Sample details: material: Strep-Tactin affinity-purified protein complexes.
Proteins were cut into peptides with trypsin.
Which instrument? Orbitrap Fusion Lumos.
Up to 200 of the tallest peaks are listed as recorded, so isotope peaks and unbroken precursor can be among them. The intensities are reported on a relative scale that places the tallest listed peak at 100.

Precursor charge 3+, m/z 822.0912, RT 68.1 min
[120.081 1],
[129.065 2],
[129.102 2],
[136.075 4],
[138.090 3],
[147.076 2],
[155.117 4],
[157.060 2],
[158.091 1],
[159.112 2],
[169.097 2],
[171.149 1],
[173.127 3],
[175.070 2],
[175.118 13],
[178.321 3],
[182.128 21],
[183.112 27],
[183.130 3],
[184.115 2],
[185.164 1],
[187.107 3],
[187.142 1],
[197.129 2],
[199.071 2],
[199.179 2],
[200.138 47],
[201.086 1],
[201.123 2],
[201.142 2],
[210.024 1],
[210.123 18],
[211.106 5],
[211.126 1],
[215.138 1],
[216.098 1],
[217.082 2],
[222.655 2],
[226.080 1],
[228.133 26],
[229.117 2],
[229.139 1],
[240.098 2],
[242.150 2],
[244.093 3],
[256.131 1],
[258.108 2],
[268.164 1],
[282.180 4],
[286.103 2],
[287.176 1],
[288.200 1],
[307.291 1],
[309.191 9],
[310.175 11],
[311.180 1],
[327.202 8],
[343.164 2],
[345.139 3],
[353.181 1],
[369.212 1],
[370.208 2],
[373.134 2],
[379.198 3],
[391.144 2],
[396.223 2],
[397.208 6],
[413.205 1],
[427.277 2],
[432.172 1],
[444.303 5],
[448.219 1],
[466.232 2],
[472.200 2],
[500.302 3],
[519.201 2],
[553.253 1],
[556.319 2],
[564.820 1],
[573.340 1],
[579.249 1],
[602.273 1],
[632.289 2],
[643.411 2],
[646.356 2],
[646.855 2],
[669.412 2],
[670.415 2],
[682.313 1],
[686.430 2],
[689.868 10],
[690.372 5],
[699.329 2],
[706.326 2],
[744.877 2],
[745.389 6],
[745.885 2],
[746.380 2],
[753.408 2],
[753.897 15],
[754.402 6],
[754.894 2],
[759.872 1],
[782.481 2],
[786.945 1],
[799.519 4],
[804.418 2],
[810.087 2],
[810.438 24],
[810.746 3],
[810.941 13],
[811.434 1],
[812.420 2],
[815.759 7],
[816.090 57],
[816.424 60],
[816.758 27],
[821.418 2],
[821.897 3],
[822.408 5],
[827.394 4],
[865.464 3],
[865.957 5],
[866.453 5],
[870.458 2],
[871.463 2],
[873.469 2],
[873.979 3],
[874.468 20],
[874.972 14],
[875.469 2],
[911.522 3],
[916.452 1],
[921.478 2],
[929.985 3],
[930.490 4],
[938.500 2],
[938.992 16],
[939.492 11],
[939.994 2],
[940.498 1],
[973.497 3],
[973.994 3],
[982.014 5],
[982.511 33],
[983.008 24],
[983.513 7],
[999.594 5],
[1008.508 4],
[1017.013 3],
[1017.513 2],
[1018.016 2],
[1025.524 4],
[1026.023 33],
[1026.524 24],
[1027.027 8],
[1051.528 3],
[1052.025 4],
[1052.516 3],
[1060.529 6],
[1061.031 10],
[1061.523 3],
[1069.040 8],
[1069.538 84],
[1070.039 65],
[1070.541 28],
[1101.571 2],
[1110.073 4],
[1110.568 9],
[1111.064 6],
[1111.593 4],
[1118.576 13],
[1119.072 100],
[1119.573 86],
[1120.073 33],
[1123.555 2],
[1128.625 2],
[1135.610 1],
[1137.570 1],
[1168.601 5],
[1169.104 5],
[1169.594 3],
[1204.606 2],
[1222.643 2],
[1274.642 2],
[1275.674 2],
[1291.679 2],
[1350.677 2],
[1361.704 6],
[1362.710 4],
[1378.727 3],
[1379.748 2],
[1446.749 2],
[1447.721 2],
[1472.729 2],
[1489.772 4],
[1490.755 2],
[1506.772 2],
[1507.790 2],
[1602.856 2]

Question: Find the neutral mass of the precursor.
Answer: Subtract 1.00728 from the m/z and multiply the result by 3: 2463.252 Da.

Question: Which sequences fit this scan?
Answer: QVVSSSEQLQSYQ(deam)AEIIELRR (confident, 98%)

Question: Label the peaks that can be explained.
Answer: 175.118 (y1) | 444.303 (y3) | 222.655 (y3++) | 573.340 (y4) | 287.176 (y4++) | 686.430 (y5) | 799.519 (y6) | 999.594 (y8) | 500.302 (y8++) | 1128.625 (y9) | 564.820 (y9++) | 646.356 (y10++) | 1378.727 (y11) | 689.868 (y11++) | 753.897 (y12++) | 810.438 (y13++) | 874.468 (y14++) | 938.992 (y15++) | 982.511 (y16++) | 1026.023 (y17++) | 1069.538 (y18++) | 1119.072 (y19++) | 746.380 (y19+++) | 1168.601 (y20++) | 228.133 (b2) | 327.202 (b3) | 158.091 (y1-NH3) | 427.277 (y3-NH3) | 556.319 (y4-NH3) | 782.481 (y6-NH3) | 911.522 (y7-NH3) | 1361.704 (y11-NH3) | 1489.772 (y12-NH3) | 745.389 (y12-NH3++) | 1602.856 (y13-NH3) | 865.464 (y14-H2O++) | 865.957 (y14-NH3++) | 929.985 (y15-H2O++) | 973.497 (y16-H2O++) | 1017.013 (y17-H2O++) | 1060.529 (y18-H2O++) | 1061.031 (y18-NH3++) | 1110.073 (y19-H2O++) | 1110.568 (y19-NH3++) | 210.123 (b2-H2O) | 211.106 (b2-NH3) | 309.191 (b3-H2O) | 310.175 (b3-NH3) | 396.223 (b4-H2O) | 397.208 (b4-NH3) | 699.329 (b7-H2O) | 827.394 (b8-H2O) | 200.138 (a2) | 816.090 (precursor-H2O+++) | 147.076 (internal SS-CO) | 157.060 (internal SS-H2O) | 159.112 (internal VS-CO) | 169.097 (internal VS-H2O) | 175.070 (internal SS) | 187.107 (internal VS) | 199.071 (internal SE-H2O) | 201.086 (internal Q(deam)A) | 216.098 (internal QS) | 217.082 (internal SE) | 240.098 (internal EQ-H2O) | 242.150 (internal QL) | 258.108 (internal EQ) | 345.139 (internal SEQ) | 370.208 (internal QLQ) | 391.144 (internal SSSE) | 432.172 (internal SSEQ) | 136.075 (imm Y) | 201.142 (a2 isotope) | 211.126 (b2-H2O isotope) | 229.139 (b2 isotope) | 311.180 (b3-NH3 isotope) | 646.855 (y10++ isotope) | 690.372 (y11++ isotope) | 745.885 (y12-NH3++ isotope) | 754.402 (y12++ isotope) | 810.941 (y13++ isotope) | 816.424 (precursor-H2O+++ isotope) | 816.758 (precursor-H2O+++ 2nd isotope) | 866.453 (y14-NH3++ isotope) | 874.972 (y14++ isotope) | 875.469 (y14++ 2nd isotope) | 930.490 (y15-H2O++ isotope) | 939.492 (y15++ isotope) | 939.994 (y15++ 2nd isotope) | 940.498 (y15++ 3rd isotope) | 973.994 (y16-H2O++ isotope) | 983.008 (y16++ isotope) | 983.513 (y16++ 2nd isotope) | 1017.513 (y17-H2O++ isotope) | 1018.016 (y17-H2O++ 2nd isotope) | 1026.524 (y17++ isotope) | 1027.027 (y17++ 2nd isotope) | 1070.039 (y18++ isotope) | 1070.541 (y18++ 2nd isotope) | 1111.064 (y19-NH3++ isotope) | 1119.573 (y19++ isotope) | 1120.073 (y19++ 2nd isotope) | 1169.104 (y20++ isotope) | 1362.710 (y11-NH3 isotope)